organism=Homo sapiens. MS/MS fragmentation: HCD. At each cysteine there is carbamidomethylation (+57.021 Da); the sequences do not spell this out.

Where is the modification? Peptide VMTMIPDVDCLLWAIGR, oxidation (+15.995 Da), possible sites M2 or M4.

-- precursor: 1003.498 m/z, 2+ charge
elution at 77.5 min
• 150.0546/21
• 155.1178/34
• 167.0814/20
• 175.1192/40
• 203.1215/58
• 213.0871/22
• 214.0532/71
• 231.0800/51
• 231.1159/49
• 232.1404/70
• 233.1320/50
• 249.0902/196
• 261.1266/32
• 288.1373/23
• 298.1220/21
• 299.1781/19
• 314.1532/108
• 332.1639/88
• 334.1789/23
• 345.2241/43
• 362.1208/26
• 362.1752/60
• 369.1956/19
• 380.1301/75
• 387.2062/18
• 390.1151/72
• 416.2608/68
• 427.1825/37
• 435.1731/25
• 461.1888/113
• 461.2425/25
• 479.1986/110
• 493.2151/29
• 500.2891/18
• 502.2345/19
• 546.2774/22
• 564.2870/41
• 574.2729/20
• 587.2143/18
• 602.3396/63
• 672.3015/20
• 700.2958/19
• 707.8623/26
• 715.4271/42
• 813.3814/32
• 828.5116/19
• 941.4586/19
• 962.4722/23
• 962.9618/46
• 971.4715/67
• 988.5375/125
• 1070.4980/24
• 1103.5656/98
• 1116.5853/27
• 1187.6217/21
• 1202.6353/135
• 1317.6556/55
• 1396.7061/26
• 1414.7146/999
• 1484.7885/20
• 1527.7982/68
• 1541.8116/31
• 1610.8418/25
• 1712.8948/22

Putting the modification on M4 matches b2 at 231.1159 and b3 at 332.1639; putting it on M2 does not. The peptide is VMTM(ox)IPDVDCLLWAIGR; the site is M4.

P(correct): 99%
Explained peaks: 175.1192 = y1, 203.1215 = a2, 213.0871 = int. PD, 231.0800 = int. TM(ox)-18, 231.1159 = b2, 232.1404 = y2, 233.1320 = int. M(ox)I-28, 249.0902 = int. TM(ox), 261.1266 = int. M(ox)I, 314.1532 = b3-18, 332.1639 = b3, 345.2241 = y3, 362.1208 = int. MTM(ox)-18, 362.1752 = int. TM(ox)I, 380.1301 = int. MTM(ox), 387.2062 = int. CLL, 416.2608 = y4, 427.1825 = int. PDVD, 461.1888 = b4-18, 479.1986 = b4, 493.2151 = int. MTM(ox)I, 502.2345 = int. DCLL, 574.2729 = b5-18, 587.2143 = int. PDVDC, 602.3396 = y5, 700.2958 = int. PDVDCL, 707.8623 = y12^2, 715.4271 = y6, 828.5116 = y7, 988.5375 = y8, 1103.5656 = y9, 1202.6353 = y10, 1317.6556 = y11, 1396.7061 = y12-18, 1414.7146 = y12, 1527.7982 = y13, 1610.8418 = y14-64